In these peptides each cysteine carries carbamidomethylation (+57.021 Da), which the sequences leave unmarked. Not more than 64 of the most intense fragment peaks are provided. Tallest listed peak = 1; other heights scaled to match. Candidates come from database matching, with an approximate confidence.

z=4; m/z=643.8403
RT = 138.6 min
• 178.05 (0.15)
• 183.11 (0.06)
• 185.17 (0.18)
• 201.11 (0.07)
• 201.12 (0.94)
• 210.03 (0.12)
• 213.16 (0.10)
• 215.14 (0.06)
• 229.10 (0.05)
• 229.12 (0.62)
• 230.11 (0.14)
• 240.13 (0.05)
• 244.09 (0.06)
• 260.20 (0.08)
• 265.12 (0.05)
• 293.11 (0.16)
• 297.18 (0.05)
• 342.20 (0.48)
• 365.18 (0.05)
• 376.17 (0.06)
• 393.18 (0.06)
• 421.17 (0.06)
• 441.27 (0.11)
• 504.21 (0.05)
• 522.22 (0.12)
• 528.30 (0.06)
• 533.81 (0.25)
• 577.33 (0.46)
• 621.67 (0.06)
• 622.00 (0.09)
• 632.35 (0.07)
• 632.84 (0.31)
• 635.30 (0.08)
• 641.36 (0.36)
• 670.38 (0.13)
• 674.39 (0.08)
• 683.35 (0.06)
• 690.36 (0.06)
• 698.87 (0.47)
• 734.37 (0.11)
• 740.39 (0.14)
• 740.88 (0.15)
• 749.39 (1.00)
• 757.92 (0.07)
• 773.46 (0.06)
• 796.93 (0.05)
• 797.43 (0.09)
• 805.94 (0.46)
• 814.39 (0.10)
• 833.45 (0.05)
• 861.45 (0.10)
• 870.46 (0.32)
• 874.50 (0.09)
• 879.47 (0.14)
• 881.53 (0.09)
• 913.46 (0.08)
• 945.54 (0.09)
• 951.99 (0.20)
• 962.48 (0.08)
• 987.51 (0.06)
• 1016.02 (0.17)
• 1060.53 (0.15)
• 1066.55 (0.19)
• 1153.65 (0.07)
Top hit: DLLVTGAYEITDQSGGAGGLRTHLK
ID confidence: secure, 99%
Not ruled out: none
Formula: C111H182N32O38 | Error: +1.1 ppm | Explained intensity: 78% | Cleavages seen: 15 of 24 | Stretches of unproven order: D1-L2, G15-A17, G18-H23, L24-K25
Matched peaks: y2+ +LK at 260.20, y8+ at 881.53, y11++ +GGA at 533.81, y12+ +S at 1153.65, y12++ at 577.33, y13++ +Q at 641.36, y14++ +D at 698.87, y15++ +T at 749.39, y16++ +I at 805.94, y17++ +E at 870.46, y18++ +Y at 951.99, y19++ +A at 987.51, y20++ +G at 1016.02, b2+ +DL at 229.12, b3+ +L at 342.20, b4+ +V at 441.27, b7+ +TGA at 670.38, b8+ +Y at 833.45, b9+ +E at 962.48, y13-H2O++ at 632.35, y13-NH3++ at 632.84, y14-NH3++ at 690.36, y15-H2O++ at 740.39, y15-NH3++ at 740.88, y16-H2O++ at 796.93, y17-H2O++ at 861.45, a2+ at 201.12, int. LV-CO at 185.17, int. LV at 213.16, int. IT at 215.14, int. TGA at 230.11, int. DQ at 244.09, int. YE-CO at 265.12, int. YE at 293.11, int. TGAY at 393.18, int. GAYE at 421.17, y16-H2O++ M+1 at 797.43

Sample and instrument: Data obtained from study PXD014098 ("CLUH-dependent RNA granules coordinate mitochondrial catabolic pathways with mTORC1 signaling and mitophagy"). Organism(s): Mus musculus. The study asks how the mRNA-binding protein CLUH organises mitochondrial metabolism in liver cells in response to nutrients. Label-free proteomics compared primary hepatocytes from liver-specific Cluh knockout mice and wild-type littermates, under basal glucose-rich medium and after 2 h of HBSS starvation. Experimental condition: material: primary hepatocytes; genotype: liver-specific Cluh knockout. The digestion used trypsin. Instrument and fragmentation method: Q Exactive, HCD.